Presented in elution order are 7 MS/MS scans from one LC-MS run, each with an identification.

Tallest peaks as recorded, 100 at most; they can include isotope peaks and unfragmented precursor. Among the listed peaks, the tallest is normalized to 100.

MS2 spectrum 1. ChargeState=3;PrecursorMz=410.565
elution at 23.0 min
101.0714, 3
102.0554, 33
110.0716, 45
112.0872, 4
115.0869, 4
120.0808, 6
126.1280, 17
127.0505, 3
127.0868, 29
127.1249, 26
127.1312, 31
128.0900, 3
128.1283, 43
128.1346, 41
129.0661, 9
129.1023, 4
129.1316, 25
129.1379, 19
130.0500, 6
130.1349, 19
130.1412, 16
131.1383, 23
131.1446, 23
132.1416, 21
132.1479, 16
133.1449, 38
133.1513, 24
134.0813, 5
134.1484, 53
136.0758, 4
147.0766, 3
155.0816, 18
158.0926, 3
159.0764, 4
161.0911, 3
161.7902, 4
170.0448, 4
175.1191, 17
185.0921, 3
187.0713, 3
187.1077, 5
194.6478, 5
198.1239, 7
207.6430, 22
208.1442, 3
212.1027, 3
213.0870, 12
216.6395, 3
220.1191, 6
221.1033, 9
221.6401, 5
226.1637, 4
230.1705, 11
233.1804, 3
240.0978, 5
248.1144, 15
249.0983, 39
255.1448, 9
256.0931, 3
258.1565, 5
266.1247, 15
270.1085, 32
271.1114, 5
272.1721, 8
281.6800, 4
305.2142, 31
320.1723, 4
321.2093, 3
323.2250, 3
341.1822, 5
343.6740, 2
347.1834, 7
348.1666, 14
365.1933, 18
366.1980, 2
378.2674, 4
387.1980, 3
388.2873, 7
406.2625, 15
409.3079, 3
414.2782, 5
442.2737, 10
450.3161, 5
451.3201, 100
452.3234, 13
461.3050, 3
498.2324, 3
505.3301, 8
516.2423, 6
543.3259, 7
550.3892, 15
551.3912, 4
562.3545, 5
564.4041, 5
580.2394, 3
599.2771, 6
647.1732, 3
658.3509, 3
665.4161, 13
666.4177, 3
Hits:
#1 QHVIDGEK[TMTpro] | probable
Elemental formula: C47[13C]7H89N13[15N]2O17; Theoretical neutral mass: 1228.6736 Da; Intensity explained: 64%; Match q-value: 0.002; Species: Homo sapiens; Neutral mass: 1228.673 Da
Assignments: 451.3201 y1, 134.1484 tag reporter, 110.0716 Imm-H, 128.1283 tag reporter, 128.1346 tag reporter, 249.0983 b2-NH3, 133.1449 tag reporter, 102.0554 Imm-E, 305.2142 whole tag, 127.1312 tag reporter, 127.1249 tag reporter, 129.1316 tag reporter, 133.1513 tag reporter, 131.1383 tag reporter, 131.1446 tag reporter, 132.1416 tag reporter, 130.1349 tag reporter, 129.1379 tag reporter, 365.1933 b3, 126.1280 tag reporter, 130.1412 tag reporter, 132.1479 tag reporter, 248.1144 b2-H2O, 266.1247 b2, 348.1666 b3-NH3, 452.3234 y1 13C, 347.1834 b3-H2O, 562.3545 y2-H2O, 226.1637 y1^2+, 281.6800 y2-H2O^2+, 101.0714 a1, 366.1980 b3 13C

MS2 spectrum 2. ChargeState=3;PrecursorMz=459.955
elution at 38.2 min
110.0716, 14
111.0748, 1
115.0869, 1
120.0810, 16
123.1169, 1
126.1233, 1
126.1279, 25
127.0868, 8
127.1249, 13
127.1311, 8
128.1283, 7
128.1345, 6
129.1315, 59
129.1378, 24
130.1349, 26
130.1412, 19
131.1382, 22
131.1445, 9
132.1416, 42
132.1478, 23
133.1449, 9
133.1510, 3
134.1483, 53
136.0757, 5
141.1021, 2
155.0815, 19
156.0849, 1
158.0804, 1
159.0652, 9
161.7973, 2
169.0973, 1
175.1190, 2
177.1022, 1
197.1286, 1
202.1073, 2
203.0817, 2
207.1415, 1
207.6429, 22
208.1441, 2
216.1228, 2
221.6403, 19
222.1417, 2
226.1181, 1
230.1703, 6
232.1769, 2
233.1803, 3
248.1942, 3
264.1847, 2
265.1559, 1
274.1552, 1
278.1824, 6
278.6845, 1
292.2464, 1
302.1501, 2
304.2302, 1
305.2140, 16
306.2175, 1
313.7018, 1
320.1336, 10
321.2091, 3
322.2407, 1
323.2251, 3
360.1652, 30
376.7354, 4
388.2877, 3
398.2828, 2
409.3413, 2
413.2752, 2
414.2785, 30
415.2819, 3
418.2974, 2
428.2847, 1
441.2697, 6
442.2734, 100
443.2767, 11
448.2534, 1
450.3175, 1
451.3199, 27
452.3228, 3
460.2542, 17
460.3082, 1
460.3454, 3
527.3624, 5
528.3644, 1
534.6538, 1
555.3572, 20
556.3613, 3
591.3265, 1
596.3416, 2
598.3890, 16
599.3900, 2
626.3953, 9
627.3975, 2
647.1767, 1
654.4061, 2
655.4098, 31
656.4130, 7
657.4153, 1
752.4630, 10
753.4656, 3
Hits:
#1 [TMTpro]-HLAPGFK[TMTpro] | secure
Elemental formula: C53[13C]14H106N12[15N]4O14; Theoretical neutral mass: 1376.8426 Da; Intensity explained: 82%; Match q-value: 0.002; Species: Homo sapiens; Neutral mass: 1376.843 Da; Peptide ends: one end was not made by the enzyme
Assignments: 442.2734 b1, 129.1315 tag reporter, 134.1483 tag reporter, 132.1416 tag reporter, 655.4098 y3, 414.2785 a1, 451.3199 y1, 130.1349 tag reporter, 126.1279 tag reporter, 129.1378 tag reporter, 132.1478 tag reporter, 131.1382 tag reporter, 555.3572 b2, 221.6403 b1^2+, 155.0815 PG internal, 130.1412 tag reporter, 305.2140 whole tag, 120.0810 Imm-F, 598.3890 y2, 110.0716 Imm-H, 127.1249 tag reporter, 443.2767 b1 13C, 752.4630 y4, 626.3953 b3, 133.1449 tag reporter, 131.1445 tag reporter, 127.1311 tag reporter, 127.0868 PG-CO internal, 128.1283 tag reporter, 656.4130 y3 13C, 128.1345 tag reporter, 278.1824 b2^2+, 527.3624 a2, 376.7354 y4^2+, 452.3228 y1 13C, 415.2819 a1 13C, 556.3613 b2 13C, 133.1510 tag reporter, 753.4656 y4 13C, 222.1417 b1^2+ 13C, 599.3900 y2 13C, 141.1021 AP-CO internal, 627.3975 b3 13C, 302.1501 PGF internal, 313.7018 b3^2+, 126.1233 tag reporter, 169.0973 AP internal, 226.1181 APG internal, 657.4153 y3 13C2, 528.3644 a2 13C, 111.0748 Imm-H 13C, 156.0849 PG internal 13C, 306.2175 whole tag 13C, 278.6845 b2^2+ 13C

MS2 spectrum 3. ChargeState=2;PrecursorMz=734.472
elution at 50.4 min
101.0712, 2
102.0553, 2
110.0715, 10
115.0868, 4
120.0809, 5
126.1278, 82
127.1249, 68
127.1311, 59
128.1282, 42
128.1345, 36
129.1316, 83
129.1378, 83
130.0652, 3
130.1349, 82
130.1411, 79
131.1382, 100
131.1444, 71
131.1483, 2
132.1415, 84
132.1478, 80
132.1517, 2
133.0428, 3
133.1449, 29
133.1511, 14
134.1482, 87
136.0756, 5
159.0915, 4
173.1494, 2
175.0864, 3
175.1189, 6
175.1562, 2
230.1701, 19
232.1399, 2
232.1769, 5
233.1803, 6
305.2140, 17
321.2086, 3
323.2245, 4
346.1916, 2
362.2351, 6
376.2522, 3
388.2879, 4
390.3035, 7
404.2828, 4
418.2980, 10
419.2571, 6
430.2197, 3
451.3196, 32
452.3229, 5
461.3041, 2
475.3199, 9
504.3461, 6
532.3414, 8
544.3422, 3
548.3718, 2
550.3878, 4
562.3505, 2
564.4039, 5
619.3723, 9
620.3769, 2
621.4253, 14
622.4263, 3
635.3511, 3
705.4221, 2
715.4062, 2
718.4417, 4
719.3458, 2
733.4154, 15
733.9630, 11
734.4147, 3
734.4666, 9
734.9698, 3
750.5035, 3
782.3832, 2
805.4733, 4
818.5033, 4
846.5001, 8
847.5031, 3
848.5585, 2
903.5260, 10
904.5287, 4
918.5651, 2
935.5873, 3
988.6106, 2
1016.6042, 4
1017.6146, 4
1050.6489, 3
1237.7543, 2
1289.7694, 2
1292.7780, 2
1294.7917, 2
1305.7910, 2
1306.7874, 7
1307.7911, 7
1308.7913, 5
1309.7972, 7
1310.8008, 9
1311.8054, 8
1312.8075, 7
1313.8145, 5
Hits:
#1 [TMTpro]-IGSGVSIVK[TMTpro] | secure
Elemental formula: C54[13C]14H120N12[15N]4O18; Theoretical neutral mass: 1466.9318 Da; Intensity explained: 79%; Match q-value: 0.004; Species: Homo sapiens; Neutral mass: 1466.929 Da; Peptide ends: one end was not made by the enzyme
Assignments: 131.1382 tag reporter, 134.1482 tag reporter, 132.1415 tag reporter, 129.1378 tag reporter, 129.1316 tag reporter, 130.1349 tag reporter, 126.1278 tag reporter, 132.1478 tag reporter, 130.1411 tag reporter, 131.1444 tag reporter, 127.1249 tag reporter, 127.1311 tag reporter, 128.1282 tag reporter, 128.1345 tag reporter, 451.3196 y1, 133.1449 tag reporter, 305.2140 whole tag, 133.1511 tag reporter, 418.2980 b1, 475.3199 b2, 619.3723 b4, 390.3035 a1, 452.3229 y1 13C, 550.3878 y2, 718.4417 b5, 805.4733 b6, 750.5035 y4, 1050.6489 y8, 544.3422 b3-H2O, 620.3769 b4 13C, 918.5651 b7, 131.1483 tag reporter, 562.3505 b3, 132.1517 tag reporter

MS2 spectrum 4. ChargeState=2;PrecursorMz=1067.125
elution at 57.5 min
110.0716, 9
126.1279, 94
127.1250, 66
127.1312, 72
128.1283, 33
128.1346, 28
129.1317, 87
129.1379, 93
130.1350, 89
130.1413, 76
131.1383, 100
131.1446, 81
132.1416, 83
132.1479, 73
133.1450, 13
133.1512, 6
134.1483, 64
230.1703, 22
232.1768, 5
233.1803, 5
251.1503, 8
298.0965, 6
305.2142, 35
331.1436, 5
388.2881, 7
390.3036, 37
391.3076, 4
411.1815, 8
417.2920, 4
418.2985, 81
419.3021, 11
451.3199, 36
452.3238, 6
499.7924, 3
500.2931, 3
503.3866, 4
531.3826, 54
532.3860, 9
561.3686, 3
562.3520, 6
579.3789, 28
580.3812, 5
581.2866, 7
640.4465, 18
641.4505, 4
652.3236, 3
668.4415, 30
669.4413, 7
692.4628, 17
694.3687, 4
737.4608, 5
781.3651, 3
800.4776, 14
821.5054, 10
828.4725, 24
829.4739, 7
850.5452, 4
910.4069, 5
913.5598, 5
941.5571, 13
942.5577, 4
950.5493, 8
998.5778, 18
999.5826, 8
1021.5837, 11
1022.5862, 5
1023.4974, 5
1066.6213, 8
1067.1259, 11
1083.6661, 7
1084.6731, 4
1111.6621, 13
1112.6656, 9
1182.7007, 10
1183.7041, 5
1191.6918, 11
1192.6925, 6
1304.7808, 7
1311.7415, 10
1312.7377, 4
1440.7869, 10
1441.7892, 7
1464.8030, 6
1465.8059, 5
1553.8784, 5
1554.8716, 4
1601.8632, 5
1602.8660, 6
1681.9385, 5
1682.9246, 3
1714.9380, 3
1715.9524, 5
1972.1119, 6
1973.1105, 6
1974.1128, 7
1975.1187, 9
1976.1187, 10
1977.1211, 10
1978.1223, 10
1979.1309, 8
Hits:
#1 [TMTpro]-ILHC[Carbamidomethyl]LGLAEEIQK[TMTpro] via the M+1 peak | secure
Elemental formula: C83[13C]14H164N20[15N]4O26S; Theoretical neutral mass: 2131.2320 Da; Intensity explained: 92%; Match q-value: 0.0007; Species: Homo sapiens; Neutral mass: 2132.235 Da (M+1 peak)
Assignments: 131.1383 tag reporter, 126.1279 tag reporter, 129.1379 tag reporter, 130.1350 tag reporter, 129.1317 tag reporter, 132.1416 tag reporter, 131.1446 tag reporter, 418.2985 b1, 130.1413 tag reporter, 132.1479 tag reporter, 127.1312 tag reporter, 127.1250 tag reporter, 134.1483 tag reporter, 531.3826 b2, 390.3036 a1, 451.3199 y1, 305.2142 whole tag, 128.1283 tag reporter, 668.4415 b3, 579.3789 y2, 128.1346 tag reporter, 828.4725 b4, 640.4465 a3, 998.5778 b6, 692.4628 y3, 800.4776 a4, 133.1450 tag reporter, 1111.6621 b7, 941.5571 b5, 1067.1259 precursor^2+ 13C, 1191.6918 y8, 1021.5837 y6, 419.3021 b1 13C, 1311.7415 b9, 821.5054 y4, 1182.7007 b8, 1440.7869 b10, 110.0716 Imm-H, 532.3860 b2 13C, 1112.6656 b7 13C, 999.5826 b6 13C, 411.1815 LHC[Carbamidomethyl] internal, 950.5493 y5, 1066.6213 precursor^2+, 251.1503 LH internal, 829.4739 b4 13C, 1441.7892 b10 13C, 1304.7808 y9, 669.4413 b3 13C, 1083.6661 a7, 562.3520 y2-NH3, 1192.6925 y8 13C, 133.1512 tag reporter, 1602.8660 y11 13C, 452.3238 y1 13C, 1464.8030 y10, 298.0965 HC[Carbamidomethyl] internal, 1465.8059 y10 13C, 1601.8632 y11, 331.1436 C[Carbamidomethyl]LG internal, 913.5598 a5, 1681.9385 b12, 1715.9524 y12 13C, 1022.5862 y6 13C, 1183.7041 b8 13C, 580.3812 y2 13C, 1553.8784 b11, 1084.6731 a7 13C, 1312.7377 b9 13C, 641.4505 a3 13C, 942.5577 b5 13C, 503.3866 a2, 1554.8716 b11 13C, 391.3076 a1 13C, 561.3686 y2-H2O, 499.7924 b6^2+, 1714.9380 y12, 500.2931 b6^2+ 13C

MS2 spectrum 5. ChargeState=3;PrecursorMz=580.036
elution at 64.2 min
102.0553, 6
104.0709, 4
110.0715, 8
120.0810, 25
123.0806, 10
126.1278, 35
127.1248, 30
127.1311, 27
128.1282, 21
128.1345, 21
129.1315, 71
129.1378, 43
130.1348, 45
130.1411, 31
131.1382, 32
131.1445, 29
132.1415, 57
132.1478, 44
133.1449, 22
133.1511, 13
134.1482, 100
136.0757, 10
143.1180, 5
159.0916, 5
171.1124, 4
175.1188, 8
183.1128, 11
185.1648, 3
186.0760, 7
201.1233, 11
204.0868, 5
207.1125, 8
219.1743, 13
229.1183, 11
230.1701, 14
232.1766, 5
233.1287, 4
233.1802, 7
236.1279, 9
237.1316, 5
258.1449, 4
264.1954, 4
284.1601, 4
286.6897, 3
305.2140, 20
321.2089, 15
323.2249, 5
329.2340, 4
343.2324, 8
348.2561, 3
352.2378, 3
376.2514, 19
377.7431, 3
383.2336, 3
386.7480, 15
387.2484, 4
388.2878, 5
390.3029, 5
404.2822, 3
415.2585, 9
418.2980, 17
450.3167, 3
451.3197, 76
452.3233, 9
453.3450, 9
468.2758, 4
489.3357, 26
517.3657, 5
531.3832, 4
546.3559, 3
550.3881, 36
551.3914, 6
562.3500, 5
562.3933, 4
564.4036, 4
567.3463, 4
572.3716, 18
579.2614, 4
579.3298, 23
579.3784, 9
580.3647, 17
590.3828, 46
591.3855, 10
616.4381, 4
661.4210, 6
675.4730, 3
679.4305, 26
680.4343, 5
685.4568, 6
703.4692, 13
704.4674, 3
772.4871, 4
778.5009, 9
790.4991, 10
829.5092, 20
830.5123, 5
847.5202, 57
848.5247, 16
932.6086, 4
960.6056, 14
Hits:
#1 [TMTpro]-ALTLSGLVEVK[TMTpro] | secure
Elemental formula: C67[13C]14H142N14[15N]4O22; Theoretical neutral mass: 1737.0897 Da; Intensity explained: 76%; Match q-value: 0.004; Species: Homo sapiens; Neutral mass: 1737.086 Da; Peptide ends: one end was not made by the enzyme
Assignments: 134.1482 tag reporter, 451.3197 y1, 129.1315 tag reporter, 132.1415 tag reporter, 847.5202 b6, 590.3828 b3, 130.1348 tag reporter, 132.1478 tag reporter, 129.1378 tag reporter, 550.3881 y2, 126.1278 tag reporter, 131.1382 tag reporter, 130.1411 tag reporter, 127.1248 tag reporter, 131.1445 tag reporter, 127.1311 tag reporter, 679.4305 y3, 489.3357 b2, 133.1449 tag reporter, 128.1282 tag reporter, 128.1345 tag reporter, 829.5092 b6-H2O, 305.2140 whole tag, 376.2514 b1, 572.3716 b3-H2O, 848.5247 b6 13C, 960.6056 b7, 133.1511 tag reporter, 703.4692 b4, 183.1128 LS-H2O internal, 229.1183 VE internal, 201.1233 LS internal, 790.4991 b5, 591.3855 b3 13C, 452.3233 y1 13C, 778.5009 y4, 685.4568 b4-H2O, 661.4210 y3-H2O, 551.3914 y2 13C, 102.0553 Imm-E, 143.1180 GL-CO internal, 680.4343 y3 13C, 830.5123 b6-H2O 13C, 562.3933 a3, 932.6086 a7, 772.4871 b5-H2O, 171.1124 GL internal, 258.1449 LSG internal, 704.4674 b4 13C, 348.2561 a1, 675.4730 a4

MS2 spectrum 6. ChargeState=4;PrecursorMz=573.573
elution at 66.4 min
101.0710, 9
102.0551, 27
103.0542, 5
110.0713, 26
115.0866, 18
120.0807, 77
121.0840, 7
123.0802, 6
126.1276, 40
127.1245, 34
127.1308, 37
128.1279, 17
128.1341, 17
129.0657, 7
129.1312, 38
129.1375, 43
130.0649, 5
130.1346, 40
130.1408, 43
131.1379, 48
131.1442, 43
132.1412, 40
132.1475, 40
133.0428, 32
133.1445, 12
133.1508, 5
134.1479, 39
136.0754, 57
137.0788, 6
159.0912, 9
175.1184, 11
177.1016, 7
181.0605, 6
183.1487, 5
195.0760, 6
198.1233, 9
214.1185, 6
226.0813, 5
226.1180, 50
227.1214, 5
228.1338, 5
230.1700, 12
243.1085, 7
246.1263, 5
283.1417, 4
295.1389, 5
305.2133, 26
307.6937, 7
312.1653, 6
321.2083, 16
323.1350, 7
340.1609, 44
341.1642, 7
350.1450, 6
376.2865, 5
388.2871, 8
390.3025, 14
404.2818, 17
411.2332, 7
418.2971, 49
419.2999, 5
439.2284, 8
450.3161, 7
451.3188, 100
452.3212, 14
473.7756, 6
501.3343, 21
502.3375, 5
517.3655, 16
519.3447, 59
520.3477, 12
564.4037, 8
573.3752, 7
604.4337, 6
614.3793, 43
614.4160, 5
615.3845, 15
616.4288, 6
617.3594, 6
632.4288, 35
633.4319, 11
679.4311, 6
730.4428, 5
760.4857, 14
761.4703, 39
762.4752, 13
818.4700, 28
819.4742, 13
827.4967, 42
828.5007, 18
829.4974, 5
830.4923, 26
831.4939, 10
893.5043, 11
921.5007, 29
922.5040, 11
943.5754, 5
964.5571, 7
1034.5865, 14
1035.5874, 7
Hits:
#1 [TMTpro]-ITLEC[Carbamidomethyl]LPQNVGFYK[TMTpro] via the M+1 peak | probable
Elemental formula: C93[13C]14H170N20[15N]4O28S; Theoretical neutral mass: 2289.2688 Da; Intensity explained: 78%; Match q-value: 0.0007; Species: Homo sapiens; Neutral mass: 2290.263 Da (M+1 peak)
Assignments: 451.3188 y1, 120.0807 Imm-F, 519.3447 b2, 136.0754 Imm-Y, 226.1180 PQ internal, 418.2971 b1, 131.1379 tag reporter, 340.1609 PQN internal, 131.1442 tag reporter, 614.3793 y2, 129.1375 tag reporter, 130.1408 tag reporter, 126.1276 tag reporter, 130.1346 tag reporter, 132.1412 tag reporter, 132.1475 tag reporter, 761.4703 b4, 134.1479 tag reporter, 129.1312 tag reporter, 127.1308 tag reporter, 632.4288 b3, 127.1245 tag reporter, 133.0428 Imm-C(cam), 921.5007 b5, 818.4700 y4, 102.0551 Imm-E, 305.2133 whole tag, 501.3343 b2-H2O, 128.1341 tag reporter, 128.1279 tag reporter, 615.3845 y2 13C, 390.3025 a1, 452.3212 y1 13C, 1034.5865 b6, 762.4752 b4 13C, 819.4742 y4 13C, 520.3477 b2 13C, 133.1445 tag reporter, 922.5040 b5 13C, 633.4319 b3 13C, 893.5043 a5, 198.1233 PQ-CO internal, 101.0710 Imm-Q, 439.2284 PQNV internal, 121.0840 Imm-F 13C, 1035.5874 b6 13C, 307.6937 y2^2+, 243.1085 QN internal, 341.1642 PQN internal 13C, 137.0788 Imm-Y 13C, 604.4337 a3, 214.1185 NV internal, 227.1214 PQ internal 13C, 419.2999 b1 13C, 502.3375 b2-H2O 13C, 133.1508 tag reporter, 614.4160 b3-H2O

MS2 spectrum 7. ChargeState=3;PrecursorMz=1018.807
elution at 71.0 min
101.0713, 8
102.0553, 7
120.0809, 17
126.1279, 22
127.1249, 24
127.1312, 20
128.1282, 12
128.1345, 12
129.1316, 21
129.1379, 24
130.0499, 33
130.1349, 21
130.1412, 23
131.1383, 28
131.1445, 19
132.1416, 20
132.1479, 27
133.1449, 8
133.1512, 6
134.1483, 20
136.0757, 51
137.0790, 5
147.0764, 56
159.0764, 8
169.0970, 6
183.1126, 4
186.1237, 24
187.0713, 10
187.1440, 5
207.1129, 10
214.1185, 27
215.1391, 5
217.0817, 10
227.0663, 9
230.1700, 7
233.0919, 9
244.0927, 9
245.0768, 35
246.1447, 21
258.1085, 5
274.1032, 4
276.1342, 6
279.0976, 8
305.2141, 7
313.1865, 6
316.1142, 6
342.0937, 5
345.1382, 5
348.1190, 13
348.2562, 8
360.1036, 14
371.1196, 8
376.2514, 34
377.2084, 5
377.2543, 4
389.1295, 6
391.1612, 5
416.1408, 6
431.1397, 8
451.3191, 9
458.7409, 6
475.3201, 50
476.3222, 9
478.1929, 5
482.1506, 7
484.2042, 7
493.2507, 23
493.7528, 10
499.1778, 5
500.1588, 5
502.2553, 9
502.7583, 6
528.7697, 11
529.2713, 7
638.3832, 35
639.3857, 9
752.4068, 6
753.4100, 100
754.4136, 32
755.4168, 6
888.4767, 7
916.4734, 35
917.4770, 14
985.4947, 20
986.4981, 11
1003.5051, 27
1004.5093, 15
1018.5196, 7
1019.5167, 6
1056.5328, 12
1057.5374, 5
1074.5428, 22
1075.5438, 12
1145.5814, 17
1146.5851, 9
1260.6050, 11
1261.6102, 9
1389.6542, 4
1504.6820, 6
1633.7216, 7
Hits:
#1 [TMTpro]-AVYDYSAADEDEVSFQDGDTIVNVQ | secure
Elemental formula: C126[13C]7H197N29[15N]2O51; Theoretical neutral mass: 3053.3950 Da; Intensity explained: 85%; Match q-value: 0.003; Species: Homo sapiens; Neutral mass: 3053.399 Da; Peptide ends: one end was not made by the enzyme
Assignments: 753.4100 b4, 147.0764 y1, 136.0757 Imm-Y, 475.3201 b2, 638.3832 b3, 245.0768 DE internal, 916.4734 b5, 376.2514 b1, 754.4136 b4 13C, 131.1383 tag reporter, 132.1479 tag reporter, 1003.5051 b6, 214.1185 VN internal, 127.1249 tag reporter, 129.1379 tag reporter, 186.1237 VN-CO internal, 130.1412 tag reporter, 126.1279 tag reporter, 1074.5428 b7, 129.1316 tag reporter, 130.1349 tag reporter, 246.1447 y2, 985.4947 b6-H2O, 127.1312 tag reporter, 134.1483 tag reporter, 132.1416 tag reporter, 131.1445 tag reporter, 1145.5814 b8, 120.0809 Imm-F, 1004.5093 b6 13C, 917.4770 b5 13C, 360.1036 DED internal, 128.1345 tag reporter, 1056.5328 b7-H2O, 128.1282 tag reporter, 1075.5438 b7 13C, 986.4981 b6-H2O 13C, 1260.6050 b9, 217.0817 DT internal, 187.0713 AD internal, 639.3857 b3 13C, 1146.5851 b8 13C, 227.0663 DE-H2O internal, 1261.6102 b9 13C, 476.3222 b2 13C, 244.0927 QD internal, 133.1449 tag reporter, 159.0764 SA internal, 101.0713 Imm-Q, 431.1397 ADED internal, 348.2562 a1, 279.0976 YD internal, 888.4767 a5, 1633.7216 b12, 102.0553 Imm-E, 305.2141 whole tag, 389.1295 DGDT internal, 133.1512 tag reporter, 1504.6820 b11, 316.1142 ADE internal, 416.1408 QDGD internal, 276.1342 FQ internal, 755.4168 b4 13C2, 313.1865 VNV internal, 187.1440 TI-CO internal, 1057.5374 b7-H2O 13C, 258.1085 AAD internal, 345.1382 SAAD internal, 391.1612 FQD internal, 478.1929 SFQD internal, 215.1391 TI internal, 137.0790 Imm-Y 13C, 342.0937 DED-H2O internal, 274.1032 GDT internal, 377.2543 b1 13C, 1389.6542 b10

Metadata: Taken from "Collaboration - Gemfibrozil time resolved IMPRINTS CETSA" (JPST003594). Taxonomy: Homo sapiens. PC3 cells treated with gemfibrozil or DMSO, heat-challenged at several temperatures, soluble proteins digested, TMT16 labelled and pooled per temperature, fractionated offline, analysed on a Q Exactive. Experimental condition: strain: PC3; fraction: 18. Protein digestion was performed with trypsin. Fragmentation by HCD; spectra measured on Q Exactive.